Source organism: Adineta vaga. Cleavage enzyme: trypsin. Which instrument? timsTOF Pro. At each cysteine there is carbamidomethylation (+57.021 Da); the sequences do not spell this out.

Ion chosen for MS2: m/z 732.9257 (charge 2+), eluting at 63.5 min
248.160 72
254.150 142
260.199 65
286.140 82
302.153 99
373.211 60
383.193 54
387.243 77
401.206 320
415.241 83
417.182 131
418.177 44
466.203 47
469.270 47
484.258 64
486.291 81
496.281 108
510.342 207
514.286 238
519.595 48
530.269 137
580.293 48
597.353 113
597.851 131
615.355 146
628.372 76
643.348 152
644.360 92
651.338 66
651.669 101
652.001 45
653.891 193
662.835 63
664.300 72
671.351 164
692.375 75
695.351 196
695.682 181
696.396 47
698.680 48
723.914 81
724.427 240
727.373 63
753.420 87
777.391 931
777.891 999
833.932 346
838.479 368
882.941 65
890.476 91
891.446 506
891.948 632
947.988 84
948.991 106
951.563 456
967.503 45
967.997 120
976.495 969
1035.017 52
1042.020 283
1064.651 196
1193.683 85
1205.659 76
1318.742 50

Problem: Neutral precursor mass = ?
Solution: (m/z − 1.00728) × 2 = 1463.837 Da.

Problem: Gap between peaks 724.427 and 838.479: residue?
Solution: Observed 114.052, residue mass 114.043, matched to asparagine (N).

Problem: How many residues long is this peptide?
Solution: 13 amino acid residues.

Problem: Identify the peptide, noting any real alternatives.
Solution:
- GTIEIINDVHLIK: almost certain, 99%

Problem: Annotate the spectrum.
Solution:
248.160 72 none
254.150 142 b3-H2O
260.199 65 y2
286.140 82 none
302.153 99 none
373.211 60 a4
383.193 54 b4-H2O
387.243 77 none
401.206 320 b4
415.241 83 none
417.182 131 none
418.177 44 none
466.203 47 internal-NDVH
469.270 47 none
484.258 64 none
486.291 81 a5
496.281 108 b5-H2O
510.342 207 y4
514.286 238 b5
519.595 48 none
530.269 137 none
580.293 48 none
597.353 113 y10++
597.851 131 y10++ isotope
615.355 146 none
628.372 76 none
643.348 152 none
644.360 92 none
651.338 66 none
651.669 101 none
652.001 45 none
653.891 193 y11++
662.835 63 none
664.300 72 none
671.351 164 none
692.375 75 none
695.351 196 none
695.682 181 none
696.396 47 none
698.680 48 none
723.914 81 precursor-H2O++
724.427 240 y6
727.373 63 none
753.420 87 none
777.391 931 none
777.891 999 none
833.932 346 none
838.479 368 y7
882.941 65 none
890.476 91 none
891.446 506 none
891.948 632 none
947.988 84 none
948.991 106 none
951.563 456 y8
967.503 45 none
967.997 120 none
976.495 969 none
1035.017 52 none
1042.020 283 none
1064.651 196 y9
1193.683 85 y10
1205.659 76 b11
1318.742 50 b12
Likely interfering peptide: LMGLDLPDGGHLSHGYATLTK (3+, m/z 732.71): y2 (248.160), b3 (302.153), b4 (415.241), b5 (530.269), b6 (643.348), y6 (696.396), y7 (753.420), y8 (890.476)